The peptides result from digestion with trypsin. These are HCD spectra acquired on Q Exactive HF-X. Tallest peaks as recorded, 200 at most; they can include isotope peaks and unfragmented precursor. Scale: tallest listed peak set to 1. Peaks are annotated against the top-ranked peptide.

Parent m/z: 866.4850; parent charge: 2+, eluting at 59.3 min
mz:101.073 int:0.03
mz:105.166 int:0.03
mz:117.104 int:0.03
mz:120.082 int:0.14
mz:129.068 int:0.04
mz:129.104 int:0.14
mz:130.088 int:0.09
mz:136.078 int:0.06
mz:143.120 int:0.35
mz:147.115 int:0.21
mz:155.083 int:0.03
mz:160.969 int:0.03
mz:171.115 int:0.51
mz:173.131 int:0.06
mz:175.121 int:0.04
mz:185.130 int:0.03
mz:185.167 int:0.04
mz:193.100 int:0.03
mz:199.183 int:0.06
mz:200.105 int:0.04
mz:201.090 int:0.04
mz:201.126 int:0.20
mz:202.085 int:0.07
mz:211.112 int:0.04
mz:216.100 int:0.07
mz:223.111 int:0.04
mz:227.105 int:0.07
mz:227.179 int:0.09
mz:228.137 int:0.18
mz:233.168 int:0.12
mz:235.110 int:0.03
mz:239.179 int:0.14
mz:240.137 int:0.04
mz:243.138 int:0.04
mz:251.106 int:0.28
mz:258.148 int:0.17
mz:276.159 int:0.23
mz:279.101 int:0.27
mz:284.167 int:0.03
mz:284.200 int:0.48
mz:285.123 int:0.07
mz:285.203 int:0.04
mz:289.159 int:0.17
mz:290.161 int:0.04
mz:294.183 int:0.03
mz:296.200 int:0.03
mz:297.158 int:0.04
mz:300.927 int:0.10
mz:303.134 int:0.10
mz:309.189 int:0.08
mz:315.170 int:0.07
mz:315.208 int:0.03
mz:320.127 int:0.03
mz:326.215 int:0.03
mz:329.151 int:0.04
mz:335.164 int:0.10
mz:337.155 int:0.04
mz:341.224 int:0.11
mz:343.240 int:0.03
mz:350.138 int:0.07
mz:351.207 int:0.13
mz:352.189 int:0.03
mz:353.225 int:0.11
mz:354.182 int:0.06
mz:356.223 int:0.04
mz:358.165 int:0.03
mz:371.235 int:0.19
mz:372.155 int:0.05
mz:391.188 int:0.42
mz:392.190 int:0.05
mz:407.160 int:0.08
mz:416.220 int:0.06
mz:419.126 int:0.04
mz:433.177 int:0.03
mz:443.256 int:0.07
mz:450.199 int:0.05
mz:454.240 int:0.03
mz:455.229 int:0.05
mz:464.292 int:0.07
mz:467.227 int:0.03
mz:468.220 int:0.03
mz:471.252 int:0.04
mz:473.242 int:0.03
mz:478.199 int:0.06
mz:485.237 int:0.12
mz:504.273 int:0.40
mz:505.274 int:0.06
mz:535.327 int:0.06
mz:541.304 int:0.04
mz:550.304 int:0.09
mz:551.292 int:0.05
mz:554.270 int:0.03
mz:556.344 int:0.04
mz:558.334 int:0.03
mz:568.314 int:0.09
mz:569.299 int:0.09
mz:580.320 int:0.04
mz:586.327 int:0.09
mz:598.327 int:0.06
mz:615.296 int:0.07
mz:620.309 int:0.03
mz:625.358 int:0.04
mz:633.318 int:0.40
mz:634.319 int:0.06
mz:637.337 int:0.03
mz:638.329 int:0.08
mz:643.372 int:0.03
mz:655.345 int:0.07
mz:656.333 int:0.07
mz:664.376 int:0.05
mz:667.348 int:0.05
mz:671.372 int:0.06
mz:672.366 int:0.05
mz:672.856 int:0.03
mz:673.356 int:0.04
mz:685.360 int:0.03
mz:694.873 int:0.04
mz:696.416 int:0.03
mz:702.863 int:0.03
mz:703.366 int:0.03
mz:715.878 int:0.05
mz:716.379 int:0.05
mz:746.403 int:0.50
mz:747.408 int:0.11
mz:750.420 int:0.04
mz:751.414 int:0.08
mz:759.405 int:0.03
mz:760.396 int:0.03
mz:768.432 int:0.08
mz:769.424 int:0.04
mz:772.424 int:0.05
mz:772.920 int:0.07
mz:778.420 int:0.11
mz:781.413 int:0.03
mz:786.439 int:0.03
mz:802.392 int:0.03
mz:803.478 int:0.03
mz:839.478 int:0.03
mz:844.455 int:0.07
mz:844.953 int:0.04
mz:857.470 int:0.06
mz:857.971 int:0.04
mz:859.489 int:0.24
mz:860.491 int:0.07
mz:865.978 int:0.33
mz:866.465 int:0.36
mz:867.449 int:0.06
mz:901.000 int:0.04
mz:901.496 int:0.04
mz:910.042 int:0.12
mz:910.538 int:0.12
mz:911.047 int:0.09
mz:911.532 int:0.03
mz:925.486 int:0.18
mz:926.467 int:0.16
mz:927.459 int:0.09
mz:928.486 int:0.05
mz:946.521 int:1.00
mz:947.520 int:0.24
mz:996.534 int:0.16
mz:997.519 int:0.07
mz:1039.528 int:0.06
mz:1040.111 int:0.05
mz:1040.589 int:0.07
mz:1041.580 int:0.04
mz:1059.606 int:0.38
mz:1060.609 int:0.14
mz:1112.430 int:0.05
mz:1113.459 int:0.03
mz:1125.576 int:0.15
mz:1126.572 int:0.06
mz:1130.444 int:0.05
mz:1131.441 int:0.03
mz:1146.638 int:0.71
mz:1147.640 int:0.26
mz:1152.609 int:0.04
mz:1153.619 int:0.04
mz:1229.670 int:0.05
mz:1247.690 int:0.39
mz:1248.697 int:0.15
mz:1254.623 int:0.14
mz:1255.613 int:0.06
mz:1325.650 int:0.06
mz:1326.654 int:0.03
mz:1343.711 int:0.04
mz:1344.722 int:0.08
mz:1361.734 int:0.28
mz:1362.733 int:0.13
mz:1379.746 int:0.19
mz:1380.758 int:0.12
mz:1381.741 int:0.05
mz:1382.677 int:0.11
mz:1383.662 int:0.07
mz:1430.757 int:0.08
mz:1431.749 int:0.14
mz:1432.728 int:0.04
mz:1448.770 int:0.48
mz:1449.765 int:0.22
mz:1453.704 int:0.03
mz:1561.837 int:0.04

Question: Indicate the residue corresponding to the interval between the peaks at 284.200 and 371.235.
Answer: The spacing of 87.035 matches serine (S), whose residue mass is 87.032.

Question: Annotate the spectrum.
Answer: y1-H2O at 129.104, y1-NH3 at 130.088, a2 at 143.120, y1 at 147.115, b2 at 171.115, internal LS-CO at 173.131, internal LL-CO at 199.183, internal LS at 201.126, internal SN at 202.085, internal NT at 216.100, internal LL at 227.179, internal LE at 243.138, y2-H2O at 258.148, y2 at 276.159, b3 at 284.200, internal SNT-H2O at 285.123, b3 13C at 285.203, internal LSN-H2O at 297.158, internal SNT at 303.134, internal LSN at 315.170, a4 at 343.240, b4-H2O at 353.225, internal ILE at 356.223, internal EID at 358.165, b4 at 371.235, y3 at 391.188, y3 13C at 392.190, internal LSNT at 416.220, internal SILE at 443.256, internal LEID at 471.252, y4 at 504.273, y4 13C at 505.274, a6 at 558.334, b6-H2O at 568.314, b6-NH3 at 569.299, b6 at 586.327, y5 at 633.318, y5 13C at 634.319, b7-H2O at 655.345, b7-NH3 at 656.333, y12-H2O 2+ at 672.366, y12-NH3 2+ at 672.856, b7 at 673.356, y13-H2O 2+ at 715.878, y13-H2O 2+ 13C at 716.379, y6 at 746.403, y6 13C at 747.408, b8-H2O at 768.432, b8-NH3 at 769.424, y14-H2O 2+ at 772.424, y14-NH3 2+ at 772.920, b8 at 786.439, p-H2O 2+ at 857.470, p-H2O 2+ 13C at 857.971, y7 at 859.489, y7 13C at 860.491, y8 at 946.521, y8 13C at 947.520, y9 at 1059.606, y9 13C at 1060.609, y10 at 1146.638, y10 13C at 1147.640, y11-H2O at 1229.670, y11 at 1247.690, y11 13C at 1248.697, y12 at 1361.734, y12 13C at 1362.733, y13-H2O at 1430.757, y13-NH3 at 1431.749, y13 at 1448.770, y13 13C at 1449.765

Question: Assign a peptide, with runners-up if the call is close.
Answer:
#1 GLLSNTSISILEIDEK (high, 99%)
Probable second peptide in the scan: DYAGAEEAFNEALGFK (2+, m/z 866.41): b2 at 279.101, y2 at 294.183, b3 at 350.138, y3 at 351.207, b4 at 407.160, y4 at 464.292, b5 at 478.199, y5 at 535.327, y6 at 664.376, y7 at 778.420, y8 at 925.486, y9 at 996.534, y10 at 1125.576, y11 at 1254.623, y12 at 1325.650, y13 at 1382.677